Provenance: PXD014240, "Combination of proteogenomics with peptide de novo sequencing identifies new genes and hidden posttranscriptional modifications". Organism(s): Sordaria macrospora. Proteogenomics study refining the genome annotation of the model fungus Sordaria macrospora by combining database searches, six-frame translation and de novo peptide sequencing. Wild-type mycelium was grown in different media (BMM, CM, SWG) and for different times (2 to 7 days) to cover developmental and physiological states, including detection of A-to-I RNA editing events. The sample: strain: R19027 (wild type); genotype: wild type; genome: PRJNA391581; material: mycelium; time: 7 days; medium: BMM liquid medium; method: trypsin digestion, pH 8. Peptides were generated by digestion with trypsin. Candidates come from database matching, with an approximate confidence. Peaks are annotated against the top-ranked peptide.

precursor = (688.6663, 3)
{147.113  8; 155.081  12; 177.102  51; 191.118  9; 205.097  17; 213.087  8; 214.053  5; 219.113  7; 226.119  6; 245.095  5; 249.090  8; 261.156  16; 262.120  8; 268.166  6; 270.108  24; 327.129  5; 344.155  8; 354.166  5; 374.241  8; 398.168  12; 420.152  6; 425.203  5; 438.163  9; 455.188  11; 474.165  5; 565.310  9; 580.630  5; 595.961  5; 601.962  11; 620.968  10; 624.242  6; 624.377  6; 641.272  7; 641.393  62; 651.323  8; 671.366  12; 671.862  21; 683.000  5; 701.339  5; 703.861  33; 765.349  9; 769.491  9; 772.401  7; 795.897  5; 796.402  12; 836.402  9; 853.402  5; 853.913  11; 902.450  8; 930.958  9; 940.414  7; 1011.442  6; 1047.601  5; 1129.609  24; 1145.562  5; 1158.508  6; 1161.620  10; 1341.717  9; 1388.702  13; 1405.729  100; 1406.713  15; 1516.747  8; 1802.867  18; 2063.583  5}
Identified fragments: 1405.729 y12; 641.393 y6; 177.102 a2; 270.108 internal GPD; 1802.867 y16; 205.097 b2; 261.156 y2; 1388.702 y12-NH3; 398.168 internal PDGQ; 155.081 internal GP; 1161.620 y10; 769.491 y7; 1341.717 y12-CH4SO; 374.241 y3; 213.087 internal PD; 262.120 b3; 147.113 y1; 1516.747 y13-NH3; 641.272 b7-H2O; 226.119 internal QP; 624.377 y6-NH3; 268.166 internal PGL; 245.095 internal PM(ox); 795.897 y14++; 853.402 y15++; 474.165 internal PM(ox)DN; 683.000 p-NH3+++; 327.129 internal GPDG
Putative IDs:
* GFGPDGQPM(ox)DNYKPGLLNK: almost certain, 99%
PTMs: oxidation on M9
Elemental formula: C91H138N24O29S
Monoisotopic mass: 2062.9782 Da
Share of listed intensity explained: 57%
Bonds covered: 11 of 18
Taxon: Sordaria macrospora
Observed mass: 2062.977 Da
Order taken from the database: G1-F2, G6-Q7, P8-M9, D10-Y12, P14-L16